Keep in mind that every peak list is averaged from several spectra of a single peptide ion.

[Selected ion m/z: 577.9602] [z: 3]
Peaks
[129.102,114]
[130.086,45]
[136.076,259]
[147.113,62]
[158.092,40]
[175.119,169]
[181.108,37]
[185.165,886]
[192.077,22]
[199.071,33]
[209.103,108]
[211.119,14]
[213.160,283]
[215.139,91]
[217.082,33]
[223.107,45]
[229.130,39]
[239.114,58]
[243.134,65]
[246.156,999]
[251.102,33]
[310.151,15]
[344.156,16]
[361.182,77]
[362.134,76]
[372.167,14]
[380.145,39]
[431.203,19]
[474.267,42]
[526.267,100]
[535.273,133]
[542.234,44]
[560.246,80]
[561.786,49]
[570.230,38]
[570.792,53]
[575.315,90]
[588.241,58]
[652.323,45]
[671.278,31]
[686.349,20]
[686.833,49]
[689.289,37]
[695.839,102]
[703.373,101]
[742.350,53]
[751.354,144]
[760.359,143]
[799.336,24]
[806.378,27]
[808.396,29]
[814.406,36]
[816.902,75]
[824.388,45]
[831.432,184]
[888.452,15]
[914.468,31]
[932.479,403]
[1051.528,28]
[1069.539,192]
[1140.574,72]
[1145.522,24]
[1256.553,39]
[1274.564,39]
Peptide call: VLESYAHTQQTIDAR
Conf.: very high
Not ruled out: nothing close
Chemical formula: C74H118N22O26; Theoretical neutral mass: 1730.8588 Da; Bond coverage: 14 of 14
Fragment ions:
  246.156 y2
  185.165 a2
  932.479 y8
  213.160 b2
  136.076 imm Y
  1069.539 y9
  831.432 y7
  175.119 y1
  751.354 y13-H2O²⁺
  760.359 y13²⁺
  535.273 y9²⁺
  209.103 internal-AH
  695.839 y12²⁺
  703.373 y6
  526.267 y9-H2O²⁺
  215.139 internal-TI
  575.315 y5
  361.182 y3
  362.134 internal-ESY-H2O
  816.902 y14²⁺
  1140.574 y10
  243.134 internal-LE
  239.114 internal-HT
  570.792 y10²⁺
  686.833 y12-H2O²⁺
  561.786 y10-H2O²⁺
  223.107 internal-SY-CO
  652.323 y11²⁺
  474.267 y4
  158.092 y1-NH3
  229.130 y2-NH3
  380.145 internal-ESY
  181.108 internal-AH-CO
  814.406 y7-NH3
  217.082 internal-ES
  199.071 internal-ES-H2O
  251.102 internal-SY
  914.468 y8-H2O
  808.396 y14-NH3²⁺
  1051.528 y9-H2O
  686.349 b12²⁺
  344.156 y3-NH3
  310.151 internal-AHT
  372.167 internal-YAH
  211.119 internal-HT-CO

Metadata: The sample under study is from Escherichia coli. Ions fragmented via HCD.